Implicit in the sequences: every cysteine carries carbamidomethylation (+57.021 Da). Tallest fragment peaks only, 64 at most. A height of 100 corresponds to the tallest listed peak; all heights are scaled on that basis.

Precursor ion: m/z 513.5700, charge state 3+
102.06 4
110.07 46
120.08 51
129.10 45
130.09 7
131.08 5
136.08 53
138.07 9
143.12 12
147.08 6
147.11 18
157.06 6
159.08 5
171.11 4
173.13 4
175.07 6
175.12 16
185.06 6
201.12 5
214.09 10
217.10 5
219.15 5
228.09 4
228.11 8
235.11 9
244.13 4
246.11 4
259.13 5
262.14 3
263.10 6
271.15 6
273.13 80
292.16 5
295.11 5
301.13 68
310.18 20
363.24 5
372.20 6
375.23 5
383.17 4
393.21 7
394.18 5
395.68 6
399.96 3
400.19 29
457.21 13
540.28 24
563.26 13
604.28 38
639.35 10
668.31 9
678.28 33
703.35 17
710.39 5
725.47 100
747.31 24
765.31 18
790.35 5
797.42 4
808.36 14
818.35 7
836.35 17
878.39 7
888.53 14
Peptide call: RNEYDSAVFM(ox)YK (0.99)
Error: +0.7 ppm
Protein match: Hsp70-like protein (H312_02450, A0A059EYP3)
Precursor neutral mass: 1537.688 Da
Assigned peaks: 102.06 (imm E), 120.08 (imm F), 129.10 (y1-H2O), 130.09 (y1-NH3), 136.08 (imm Y), 147.08 (y2-NH3 2+), 147.11 (y1), 271.15 (b2), 292.16 (y2-H2O), 310.18 (y2), 372.20 (a3), 383.17 (b6 2+), 393.21 (y3-CH4SO), 394.18 (int. VFM(ox)), 400.19 (b3), 457.21 (y3), 540.28 (y4-CH4SO), 563.26 (b4), 604.28 (y4), 639.35 (y5-CH4SO), 678.28 (b5), 703.35 (y5), 710.39 (y6-CH4SO), 747.31 (b6-H2O), 765.31 (b6), 797.42 (y7-CH4SO), 808.36 (a7), 818.35 (b7-H2O), 836.35 (b7)

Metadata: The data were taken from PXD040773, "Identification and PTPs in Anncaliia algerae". The origin of the sample is Anncaliia algerae. Conditions of this sample: material: purified polar tubes from germinated spores; extract: 2.5% SDS extract. The peptides come from proteins digested with trypsin. Precursors were fragmented using HCD; instrument: Q Exactive HF.